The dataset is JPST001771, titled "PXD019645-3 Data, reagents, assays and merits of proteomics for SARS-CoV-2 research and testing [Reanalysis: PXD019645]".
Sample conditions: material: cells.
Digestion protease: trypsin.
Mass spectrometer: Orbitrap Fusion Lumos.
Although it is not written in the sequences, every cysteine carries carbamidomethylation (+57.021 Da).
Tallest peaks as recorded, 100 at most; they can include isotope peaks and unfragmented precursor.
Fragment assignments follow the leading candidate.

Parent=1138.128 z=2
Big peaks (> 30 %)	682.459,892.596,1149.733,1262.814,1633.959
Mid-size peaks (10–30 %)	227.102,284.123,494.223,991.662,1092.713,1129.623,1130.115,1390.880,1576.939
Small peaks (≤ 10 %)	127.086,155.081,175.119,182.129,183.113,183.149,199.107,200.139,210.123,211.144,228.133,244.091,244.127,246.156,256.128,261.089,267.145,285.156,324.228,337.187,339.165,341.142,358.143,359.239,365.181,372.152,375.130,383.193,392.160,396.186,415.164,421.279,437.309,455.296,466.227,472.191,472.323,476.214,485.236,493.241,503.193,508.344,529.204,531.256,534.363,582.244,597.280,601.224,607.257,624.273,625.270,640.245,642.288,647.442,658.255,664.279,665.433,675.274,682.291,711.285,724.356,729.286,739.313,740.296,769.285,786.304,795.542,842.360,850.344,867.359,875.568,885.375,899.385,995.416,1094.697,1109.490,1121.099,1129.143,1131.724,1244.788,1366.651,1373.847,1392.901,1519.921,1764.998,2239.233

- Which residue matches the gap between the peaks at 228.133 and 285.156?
  They sit 57.023 apart, and that matches glycine (G) (residue mass 57.021).

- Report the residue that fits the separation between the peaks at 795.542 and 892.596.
  The spacing comes out at 97.054. That corresponds to proline (P), residue mass 97.053.

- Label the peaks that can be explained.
  175.119 y1, 246.156 y2, 359.239 y3, 472.323 y4, 682.459 y6, 795.542 y7, 892.596 y8, 991.662 y9, 1092.713 y10, 1149.733 y11, 1262.814 y12, 1390.880 y13, 1519.921 y14, 1576.939 y15, 1633.959 y16, 1764.998 y17, 228.133 b2, 285.156 b3, 642.288 b6, 885.375 b9, 455.296 y4-NH3, 665.433 y6-NH3, 875.568 y8-NH3, 1131.724 y11-H2O, 1373.847 y13-NH3, 210.123 b2-H2O, 267.145 b3-H2O, 365.181 b4-NH3, 493.241 b5-H2O, 494.223 b5-NH3, 624.273 b6-H2O, 682.291 b7-NH3, 739.313 b8-NH3, 867.359 b9-H2O, 995.416 b10-H2O, 1109.490 b11-NH3, 200.139 a2, 127.086 int GP-CO, 155.081 int GP, 183.149 int PL-CO, 199.107 int PE-CO, 211.144 int PL, 227.102 int PE, 244.091 int GGE, 261.089 int EM, 284.123 int GPE, 324.228 int LPI, 358.143 int PEM, 372.152 int GGEQ, 375.130 int EMGG, 383.193 int VGPE, 415.164 int GPEM, 421.279 int PLPI, 437.309 int LPIL, 508.344 int PILLA, 534.363 int PLPIL, 601.224 int PEMGGE

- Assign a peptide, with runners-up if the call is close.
  QVGPEMGGEQLGTVPLPILLAR (99%)

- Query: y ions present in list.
  y1, y2, y3, y4, y6, y7, y8, y9, y10, y11, y12, y13, y14, y15, y16 and y17.

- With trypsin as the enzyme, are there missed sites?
  Zero.

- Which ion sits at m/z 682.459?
  The annotation at m/z 682.459 is y6, which stands for the last 6 residues (PILLAR), charge 1+.